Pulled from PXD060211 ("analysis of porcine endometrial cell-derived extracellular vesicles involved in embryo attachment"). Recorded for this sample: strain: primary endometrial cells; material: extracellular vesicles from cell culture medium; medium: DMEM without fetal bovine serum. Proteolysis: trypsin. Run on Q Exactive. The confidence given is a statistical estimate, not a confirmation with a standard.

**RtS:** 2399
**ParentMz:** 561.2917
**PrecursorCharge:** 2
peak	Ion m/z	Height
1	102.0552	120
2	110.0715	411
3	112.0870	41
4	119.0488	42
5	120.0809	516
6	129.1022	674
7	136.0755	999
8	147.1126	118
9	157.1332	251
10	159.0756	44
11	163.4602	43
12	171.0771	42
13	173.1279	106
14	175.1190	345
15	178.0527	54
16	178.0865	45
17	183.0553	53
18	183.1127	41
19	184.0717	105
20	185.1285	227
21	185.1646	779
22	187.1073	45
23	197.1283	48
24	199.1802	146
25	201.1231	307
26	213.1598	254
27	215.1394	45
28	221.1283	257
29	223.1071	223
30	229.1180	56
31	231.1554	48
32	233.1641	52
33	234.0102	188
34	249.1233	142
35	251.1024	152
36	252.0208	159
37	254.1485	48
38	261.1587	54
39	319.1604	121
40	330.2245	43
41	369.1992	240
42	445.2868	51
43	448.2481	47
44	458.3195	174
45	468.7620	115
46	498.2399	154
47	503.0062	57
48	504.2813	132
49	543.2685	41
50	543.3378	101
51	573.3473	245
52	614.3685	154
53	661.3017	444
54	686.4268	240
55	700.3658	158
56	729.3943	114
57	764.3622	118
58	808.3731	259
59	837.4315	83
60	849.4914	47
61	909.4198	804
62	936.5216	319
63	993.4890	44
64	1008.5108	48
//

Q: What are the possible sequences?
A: LVTFYEGHR
Estimated confidence: high

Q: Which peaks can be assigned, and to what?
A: 102.06: immonium E, 110.07: immonium H, 112.09: immonium R-NH3, 120.08: immonium F, 136.08: immonium Y, 173.13: internal VT-CO, 175.12: y1, 183.11: internal VT-H2O, 185.16: a2, 201.12: internal VT, 213.16: b2, 221.13: internal TF-CO, 249.12: internal TF, 369.20: y3, 498.24: y4, 661.30: y5, 808.37: y6, 909.42: y7

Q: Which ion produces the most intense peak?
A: m/z 136.0755 is due to immonium Y, that is, the immonium ion of tyrosine.

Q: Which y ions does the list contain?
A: y1, y3, y4, y5, y6 and y7.

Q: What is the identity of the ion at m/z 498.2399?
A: m/z 498.2399: y4, the last 4 residues (EGHR), charge 1+.

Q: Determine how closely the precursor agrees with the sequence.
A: Calculated m/z 561.2905 implies an error of +2.1 ppm.